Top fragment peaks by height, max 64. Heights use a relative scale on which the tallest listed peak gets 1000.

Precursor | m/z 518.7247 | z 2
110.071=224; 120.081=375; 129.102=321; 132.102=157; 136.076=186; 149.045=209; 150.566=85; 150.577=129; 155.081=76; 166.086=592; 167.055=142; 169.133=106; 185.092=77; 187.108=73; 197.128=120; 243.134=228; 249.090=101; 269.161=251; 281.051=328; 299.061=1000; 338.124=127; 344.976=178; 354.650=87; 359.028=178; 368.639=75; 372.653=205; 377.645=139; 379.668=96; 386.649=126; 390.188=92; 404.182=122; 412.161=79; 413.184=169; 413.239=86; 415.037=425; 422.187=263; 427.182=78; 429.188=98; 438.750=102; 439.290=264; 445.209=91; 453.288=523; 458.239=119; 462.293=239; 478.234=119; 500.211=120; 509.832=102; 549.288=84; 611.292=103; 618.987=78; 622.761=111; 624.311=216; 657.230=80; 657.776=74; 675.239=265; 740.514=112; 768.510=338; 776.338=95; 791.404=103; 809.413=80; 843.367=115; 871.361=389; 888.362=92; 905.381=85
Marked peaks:
- imm(H), 110.071
- imm(F), 120.081
- y1, 166.086
- b2-CH4SO, 185.092
- b2, 249.090
- b6++, 338.124
- b7-H2O++, 377.645
- b7++, 386.649
- b8-H2O++, 427.182
- y8++, 445.209
- b6-H2O, 657.230
- b6, 675.239
- a8, 843.367
- b8, 871.361
Best candidate: M[+15.9949]TSDHSPVF [almost certain, 98%]
Modifications: oxidation on M1 | Calculated monoisotopic mass: 1035.4331 Da | Matched intensity: 24% | Cleavages seen: 5 of 8 | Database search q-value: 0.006 | Source protein: Phosphatidylinositol 3,4,5-trisphosphate 5-phosphatase 1 (INPP5D, Q92835) | Position in protein: 697-705 | Protein's organism: Homo sapiens | Precursor neutral mass: 1035.435 Da | Residues whose order the peaks leave open: S3-S6

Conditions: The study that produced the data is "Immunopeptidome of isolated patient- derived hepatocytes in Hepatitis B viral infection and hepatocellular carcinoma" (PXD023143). The sample was sourced from Homo sapiens. Conditions of this sample: extract: HLA-I bound peptides (immunoprecipitation). Sample preparation did not include digestion with a protease. MS/MS on Orbitrap Fusion Lumos, fragmentation by HCD.